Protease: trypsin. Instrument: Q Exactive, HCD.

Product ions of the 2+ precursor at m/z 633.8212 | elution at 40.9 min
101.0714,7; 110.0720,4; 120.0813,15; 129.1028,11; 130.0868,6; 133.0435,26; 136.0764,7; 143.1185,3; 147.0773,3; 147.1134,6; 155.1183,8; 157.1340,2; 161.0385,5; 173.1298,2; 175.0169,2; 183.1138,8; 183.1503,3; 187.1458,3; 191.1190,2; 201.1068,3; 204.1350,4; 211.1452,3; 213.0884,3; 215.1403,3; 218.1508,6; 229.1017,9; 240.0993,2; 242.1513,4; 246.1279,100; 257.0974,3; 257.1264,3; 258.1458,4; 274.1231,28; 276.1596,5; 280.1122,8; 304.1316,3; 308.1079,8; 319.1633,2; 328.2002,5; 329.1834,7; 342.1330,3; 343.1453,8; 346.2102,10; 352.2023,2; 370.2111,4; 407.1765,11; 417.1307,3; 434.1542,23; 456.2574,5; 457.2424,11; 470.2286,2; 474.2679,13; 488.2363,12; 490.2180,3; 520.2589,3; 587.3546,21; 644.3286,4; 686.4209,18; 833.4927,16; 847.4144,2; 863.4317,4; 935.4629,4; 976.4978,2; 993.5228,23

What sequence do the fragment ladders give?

Precursor m/z 633.8212, charge 2+, neutral mass 1265.628 Da.

y ions, from the C-terminus, starting at water plus a proton (19.018):
y1 147.1134: +128.0956 = K
y2 218.1508: +71.0374 = A
y3 346.2102: +128.0594 = Q
y4 474.2679: +128.0577 = Q
y5 587.3546: +113.0867 = L/I
y6 686.4209: +99.0663 = V
y7 833.4927: +147.0718 = F
y8 993.5228: +160.0301 = C(+57.02)
Remainder from the last y ion to MH+: 273.11 = a mass that would fit C(+57.02) + L/I, or S + W

b series | from N-terminus | start H+ (1.007):
b2 274.1231: +273.1158 = a mass that would fit C(+57.02) + L/I, or S + W
b3 434.1542: +160.0311 = C(+57.02)

From these steps alone: [273.1158]C(cam)FVLQQAK. L stands for leucine or isoleucine, which have the same mass.

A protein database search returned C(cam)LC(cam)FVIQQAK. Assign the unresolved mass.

C(cam)L weighs 273.115, for the gap of 273.1158.
Whole peptide: calculated 1265.626 Da, measured 1265.628.

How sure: very high
Annotation: 246.1279 a2, 274.1231 b2, 133.0435 a1, 993.5228 y8, 434.1542 b3, 587.3546 y5, 686.4209 y6, 833.4927 y7, 120.0813 imm F, 474.2679 y4, 407.1765 int C(cam)FV, 457.2424 y4-17, 129.1028 y1-18, 346.2102 y3, 308.1079 int C(cam)F, 280.1122 int C(cam)F-28, 101.0714 imm Q, 329.1834 y3-17, 130.0868 y1-17, 147.1134 y1, 218.1508 y2, 456.2574 y4-18, 328.2002 y3-18, 242.1513 int IQ, 370.2111 int IQQ, 257.1264 int QQ, 520.2589 int LC(cam)FV, 976.4978 y8-17